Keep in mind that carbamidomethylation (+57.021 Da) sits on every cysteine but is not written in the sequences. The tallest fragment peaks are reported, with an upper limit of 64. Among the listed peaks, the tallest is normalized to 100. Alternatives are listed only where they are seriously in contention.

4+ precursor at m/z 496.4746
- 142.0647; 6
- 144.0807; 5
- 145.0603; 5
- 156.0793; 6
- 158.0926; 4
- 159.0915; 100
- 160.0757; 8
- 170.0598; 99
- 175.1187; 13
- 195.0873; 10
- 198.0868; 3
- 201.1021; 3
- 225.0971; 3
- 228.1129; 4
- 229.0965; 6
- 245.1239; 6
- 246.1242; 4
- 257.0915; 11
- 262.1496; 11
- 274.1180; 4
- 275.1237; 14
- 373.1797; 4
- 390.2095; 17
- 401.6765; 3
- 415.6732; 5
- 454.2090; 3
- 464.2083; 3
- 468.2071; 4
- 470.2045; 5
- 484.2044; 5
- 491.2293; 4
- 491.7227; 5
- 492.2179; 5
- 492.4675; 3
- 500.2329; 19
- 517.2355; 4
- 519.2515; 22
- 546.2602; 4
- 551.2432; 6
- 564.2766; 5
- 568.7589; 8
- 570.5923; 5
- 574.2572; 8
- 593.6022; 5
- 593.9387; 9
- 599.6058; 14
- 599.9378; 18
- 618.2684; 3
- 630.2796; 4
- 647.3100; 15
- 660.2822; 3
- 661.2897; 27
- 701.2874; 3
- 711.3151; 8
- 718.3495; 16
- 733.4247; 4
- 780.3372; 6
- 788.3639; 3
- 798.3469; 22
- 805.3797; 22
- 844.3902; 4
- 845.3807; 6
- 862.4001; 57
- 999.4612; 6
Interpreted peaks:
ion	m/z
y1 +R	175.1187
y2 +S	262.1496
y3 +Q	390.2095
y4 +E	519.2515
y5 +Q	647.3100
y6 +A	718.3495
y7 +S	805.3797
y8 +G	862.4001
y9 +H	999.4612
y9++	500.2329
y10++ +H	568.7589
y16+++	570.5923
y17+++ +S	599.6058
b2 +WS	274.1180
y1-NH3	158.0926
y2-NH3	245.1239
y3-NH3	373.1797
y5-NH3	630.2796
y8-H2O	844.3902
y8-NH3	845.3807
y9-H2O++	491.2293
y9-NH3++	491.7227
b8-NH3++	415.6732
b9-NH3++	484.2044
b13-NH3++	660.2822
a2	246.1242
parent-NH3++++	492.2179
int. SG	145.0603
int. HG	195.0873
int. HH	275.1237
W immonium	159.0915
parent-NH3++++ M+1	492.4675
y17+++ M+1	599.9378
Sequence: WSGSASRN[Deamidated]HHGSAQEQSR
Est. probability: 0.50
Lower-ranked matches: WSGSASR[Deamidated]NHHGSAQEQSR, 0.25; WSGSASRNHHGSAQEQSR isolated at M+1, 0.15
Protein: Filaggrin (FLG, P20930)
Residues: 637-654
Taxon: Homo sapiens

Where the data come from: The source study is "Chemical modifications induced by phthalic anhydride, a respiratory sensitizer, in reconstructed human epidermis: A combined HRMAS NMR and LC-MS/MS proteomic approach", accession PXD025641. Sample origin: Homo sapiens. Sample details: material: reconstructed human epidermis; treatment: phthalic anhydride (13C). The proteins underwent trypsin digestion. Source instrument: Q Exactive HF.